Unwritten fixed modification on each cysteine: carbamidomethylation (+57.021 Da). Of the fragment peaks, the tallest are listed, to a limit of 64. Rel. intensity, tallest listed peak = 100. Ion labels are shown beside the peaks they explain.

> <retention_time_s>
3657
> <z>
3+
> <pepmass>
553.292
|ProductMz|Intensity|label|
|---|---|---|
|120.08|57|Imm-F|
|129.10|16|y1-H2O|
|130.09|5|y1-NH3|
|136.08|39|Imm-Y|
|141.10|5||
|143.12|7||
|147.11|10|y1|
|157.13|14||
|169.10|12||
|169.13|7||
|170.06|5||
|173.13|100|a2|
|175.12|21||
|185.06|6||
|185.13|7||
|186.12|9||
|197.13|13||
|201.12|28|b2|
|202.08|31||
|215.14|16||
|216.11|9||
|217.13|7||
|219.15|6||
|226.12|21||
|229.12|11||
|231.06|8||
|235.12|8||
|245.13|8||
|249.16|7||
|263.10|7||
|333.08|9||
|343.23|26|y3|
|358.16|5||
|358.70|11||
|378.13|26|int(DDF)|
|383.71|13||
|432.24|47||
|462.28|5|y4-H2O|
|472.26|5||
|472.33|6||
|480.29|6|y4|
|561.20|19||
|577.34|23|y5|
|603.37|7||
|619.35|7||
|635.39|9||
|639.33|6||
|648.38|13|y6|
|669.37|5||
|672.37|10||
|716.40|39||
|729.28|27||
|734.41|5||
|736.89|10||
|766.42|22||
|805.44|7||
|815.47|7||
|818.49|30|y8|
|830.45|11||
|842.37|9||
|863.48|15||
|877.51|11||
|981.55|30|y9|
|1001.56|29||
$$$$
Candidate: SLDDFVYGIAPHPVK
Assignment confidence: firm
Could also be: none close
Matched intensity: 41%
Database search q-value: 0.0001
Measured neutral mass: 1656.854 Da
Stretches of unproven order: S1-L2, D3-V6, G8-I9, P13-V14

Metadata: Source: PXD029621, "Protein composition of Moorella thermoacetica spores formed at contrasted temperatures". This sample is of Moorella thermoacetica ATCC 39073 origin. Recorded for this sample: strain: ATCC 39073; material: spores; treatment: sporulation at 55 °C; medium: meat liver agar; extract: total spore protein extract. The proteins were cleaved with trypsin. Note that the data were acquired on Exactive Plus with HCD fragmentation.